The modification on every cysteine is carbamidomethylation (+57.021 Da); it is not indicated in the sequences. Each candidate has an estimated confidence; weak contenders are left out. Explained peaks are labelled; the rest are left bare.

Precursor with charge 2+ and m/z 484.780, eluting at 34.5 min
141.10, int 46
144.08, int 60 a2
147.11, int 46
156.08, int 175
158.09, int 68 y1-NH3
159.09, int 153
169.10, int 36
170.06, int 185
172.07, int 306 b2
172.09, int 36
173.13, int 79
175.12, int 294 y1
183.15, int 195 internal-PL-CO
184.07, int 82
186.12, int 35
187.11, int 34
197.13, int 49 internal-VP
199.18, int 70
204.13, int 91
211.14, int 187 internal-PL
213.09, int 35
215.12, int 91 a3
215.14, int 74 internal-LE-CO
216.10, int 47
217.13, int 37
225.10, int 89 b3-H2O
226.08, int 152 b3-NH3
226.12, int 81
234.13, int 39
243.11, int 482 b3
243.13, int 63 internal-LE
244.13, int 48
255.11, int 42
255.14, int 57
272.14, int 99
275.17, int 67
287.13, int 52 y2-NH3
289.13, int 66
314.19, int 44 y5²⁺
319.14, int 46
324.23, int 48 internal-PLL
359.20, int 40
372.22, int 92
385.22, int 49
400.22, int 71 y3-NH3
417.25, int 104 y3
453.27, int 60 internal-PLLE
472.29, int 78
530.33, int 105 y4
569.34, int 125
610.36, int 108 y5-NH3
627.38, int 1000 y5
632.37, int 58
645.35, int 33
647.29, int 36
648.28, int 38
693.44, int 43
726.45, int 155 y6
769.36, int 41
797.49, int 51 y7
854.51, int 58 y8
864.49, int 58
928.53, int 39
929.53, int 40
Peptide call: NGAVPLLER 99%
Formula: C42H73N13O13 | Theoretical neutral mass: 967.5451 Da | Share of listed intensity explained: 61% | Bonds covered: 7 of 8 | Source protein: Nitroalkane oxidase (MMYC01_204518, A0A175W5N1) | Location: 301-309 | Taxon: Madurella mycetomatis | Order not shown by the fragments: L7-E8

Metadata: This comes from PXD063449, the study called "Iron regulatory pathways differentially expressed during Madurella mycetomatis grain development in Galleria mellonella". Sample origin: Madurella mycetomatis. The sample: strain: MM55; material: mycelia; treatment: iron limitation; time: 7 days; medium: iron-deplete yeast nitrogen base with glucose and glutamine, pH 6.5; extract: SDS lysate, FASP tryptic digest. Digestion protease: trypsin. Fragment spectra were generated by HCD and measured on Q Exactive.